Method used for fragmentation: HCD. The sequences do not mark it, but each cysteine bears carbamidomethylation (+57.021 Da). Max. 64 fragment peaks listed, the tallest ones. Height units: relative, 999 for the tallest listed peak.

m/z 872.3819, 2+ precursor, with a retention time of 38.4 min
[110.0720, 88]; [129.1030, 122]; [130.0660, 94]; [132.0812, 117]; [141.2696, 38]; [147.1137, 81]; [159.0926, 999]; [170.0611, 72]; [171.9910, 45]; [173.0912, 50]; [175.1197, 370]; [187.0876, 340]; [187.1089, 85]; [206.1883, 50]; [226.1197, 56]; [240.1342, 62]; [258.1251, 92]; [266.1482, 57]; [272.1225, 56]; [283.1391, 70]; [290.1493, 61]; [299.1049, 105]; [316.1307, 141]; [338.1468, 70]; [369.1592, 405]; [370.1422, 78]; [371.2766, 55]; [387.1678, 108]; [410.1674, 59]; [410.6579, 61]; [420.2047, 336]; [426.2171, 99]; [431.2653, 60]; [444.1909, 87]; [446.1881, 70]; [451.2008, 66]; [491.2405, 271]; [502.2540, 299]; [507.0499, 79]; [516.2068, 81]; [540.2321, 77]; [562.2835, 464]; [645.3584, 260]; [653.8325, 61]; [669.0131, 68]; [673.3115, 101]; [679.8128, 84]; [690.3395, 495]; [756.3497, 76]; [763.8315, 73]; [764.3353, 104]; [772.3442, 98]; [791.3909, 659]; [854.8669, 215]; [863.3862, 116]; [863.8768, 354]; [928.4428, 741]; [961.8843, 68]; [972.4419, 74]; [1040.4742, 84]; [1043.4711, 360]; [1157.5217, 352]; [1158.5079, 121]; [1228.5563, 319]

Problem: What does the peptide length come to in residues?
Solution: 16 residues in total.

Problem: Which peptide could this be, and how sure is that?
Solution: EAWEANDHTQAAGGMR
Conf.: 0.99
Other contenders: n/a

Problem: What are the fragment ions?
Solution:
110.0720	Imm-H
159.0926	Imm-W
173.0912	a2
175.1197	y1
258.1251	int. AW
316.1307	int. WE
369.1592	b3-H2O
387.1678	b3
420.2047	y4
491.2405	y5
516.2068	b4
562.2835	y6
673.3115	y7-NH3
690.3395	y7
763.8315	y14-NH3++
764.3353	y14-NH3++ iso1
772.3442	y14++
791.3909	y8
863.3862	precursor-H2O++
863.8768	precursor-NH3++
928.4428	y9
1043.4711	y10
1157.5217	y11
1228.5563	y12

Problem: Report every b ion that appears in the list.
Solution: b3 and b4.

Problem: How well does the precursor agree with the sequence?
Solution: The error is +3.5 ppm relative to the theoretical m/z of 872.3788.

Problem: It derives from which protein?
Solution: Serine/threonine-protein phosphatase 6 regulatory subunit 2 (PPP6R2, O75170), residues 458 to 473.

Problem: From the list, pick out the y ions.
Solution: y1, y4, y5, y6, y7, y8, y9, y10, y11, y12 and y14.